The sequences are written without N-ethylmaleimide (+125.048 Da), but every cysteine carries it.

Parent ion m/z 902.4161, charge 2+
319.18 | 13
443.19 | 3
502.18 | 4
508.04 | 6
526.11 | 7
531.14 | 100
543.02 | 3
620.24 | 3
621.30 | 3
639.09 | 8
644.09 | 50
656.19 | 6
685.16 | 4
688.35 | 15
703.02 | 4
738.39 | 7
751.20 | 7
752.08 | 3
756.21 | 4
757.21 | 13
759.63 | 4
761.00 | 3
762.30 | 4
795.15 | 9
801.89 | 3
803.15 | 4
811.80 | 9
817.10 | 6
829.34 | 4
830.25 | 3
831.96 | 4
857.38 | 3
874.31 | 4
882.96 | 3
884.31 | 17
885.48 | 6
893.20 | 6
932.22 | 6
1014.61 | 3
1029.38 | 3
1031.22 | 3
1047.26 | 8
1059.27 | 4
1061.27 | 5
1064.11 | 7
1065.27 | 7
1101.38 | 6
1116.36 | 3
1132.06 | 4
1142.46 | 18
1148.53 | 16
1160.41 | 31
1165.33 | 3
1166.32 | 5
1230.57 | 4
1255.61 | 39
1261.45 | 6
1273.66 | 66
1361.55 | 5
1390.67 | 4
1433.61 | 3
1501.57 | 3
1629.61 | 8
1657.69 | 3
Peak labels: 319.18 [y3], 531.14 [y5], 644.09 [y6], 757.21 [y7], 1014.61 [y9], 1101.38 [y10], 1230.57 [y11], 1361.55 [y12], 795.15 [y13^2], 703.02 [b5], 1047.26 [b8], 1160.41 [b9], 1273.66 [b10], 1629.61 [b14], 685.16 [b5-H2O], 1029.38 [b8-H2O], 1142.46 [b9-H2O], 1255.61 [b10-H2O], 762.30 [a6]
Best hit: TLCMESEQILPDGSR (99%)
Elemental formula: C74H122N20O28S2; Monoisotopic mass: 1802.8179 Da; Error: -0.1 ppm; Bonds covered: 10 of 14; Order not shown by the fragments: T1-L2, E7-Q8, P11-D12, G13-S14

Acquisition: The sample was digested using trypsin. Note that the data were acquired on Orbitrap Fusion Lumos with CID fragmentation. MS2 resolution: low (0.5 m/z tolerance).